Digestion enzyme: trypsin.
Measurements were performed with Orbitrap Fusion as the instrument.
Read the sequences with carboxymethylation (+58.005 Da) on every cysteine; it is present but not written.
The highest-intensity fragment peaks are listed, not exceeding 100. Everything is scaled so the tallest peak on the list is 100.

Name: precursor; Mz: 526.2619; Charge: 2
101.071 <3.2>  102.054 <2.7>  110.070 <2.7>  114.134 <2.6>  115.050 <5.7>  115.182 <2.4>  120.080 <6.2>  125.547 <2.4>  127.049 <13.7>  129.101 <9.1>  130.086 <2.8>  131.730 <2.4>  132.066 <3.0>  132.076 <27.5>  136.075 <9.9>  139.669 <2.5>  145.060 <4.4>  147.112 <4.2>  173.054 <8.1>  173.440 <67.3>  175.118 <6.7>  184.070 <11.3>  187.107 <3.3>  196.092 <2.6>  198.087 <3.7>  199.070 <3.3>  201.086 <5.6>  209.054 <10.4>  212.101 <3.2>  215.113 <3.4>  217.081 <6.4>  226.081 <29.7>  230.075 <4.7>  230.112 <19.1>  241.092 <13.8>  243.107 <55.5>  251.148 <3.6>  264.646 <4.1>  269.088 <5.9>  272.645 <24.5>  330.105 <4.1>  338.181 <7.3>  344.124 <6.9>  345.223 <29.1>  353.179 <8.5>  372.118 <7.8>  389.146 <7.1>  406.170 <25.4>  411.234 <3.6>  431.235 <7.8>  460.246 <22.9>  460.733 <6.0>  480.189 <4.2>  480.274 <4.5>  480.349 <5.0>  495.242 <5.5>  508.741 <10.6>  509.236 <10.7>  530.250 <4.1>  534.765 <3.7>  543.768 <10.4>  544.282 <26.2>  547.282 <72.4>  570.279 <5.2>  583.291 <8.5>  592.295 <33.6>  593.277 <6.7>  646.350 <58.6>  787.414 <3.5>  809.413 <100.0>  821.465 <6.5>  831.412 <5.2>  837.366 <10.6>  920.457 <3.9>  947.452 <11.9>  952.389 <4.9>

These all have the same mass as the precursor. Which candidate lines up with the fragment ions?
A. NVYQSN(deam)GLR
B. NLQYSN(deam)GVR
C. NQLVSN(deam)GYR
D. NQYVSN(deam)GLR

Which one? D, NQYVSN(deam)GLR. The b and y ions that match come to 5 for A, 1 for B, 4 for C and 8 for D.

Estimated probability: 99%
Peaks accounted for: 175.118 [y1+], 345.223 [y3+], 460.246 [y4+], 547.282 [y5+], 646.350 [y6+], 809.413 [y7+], 243.107 [b2+], 406.170 [b3+], 530.250 [y5-NH3+], 226.081 [b2-NH3+], 389.146 [b3-NH3+], 215.113 [a2+], 145.060 [int(N(deam)G-CO)], 173.054 [int(N(deam)G)], 187.107 [int(VS)], 101.071 [Imm-Q], 136.075 [Imm-Y]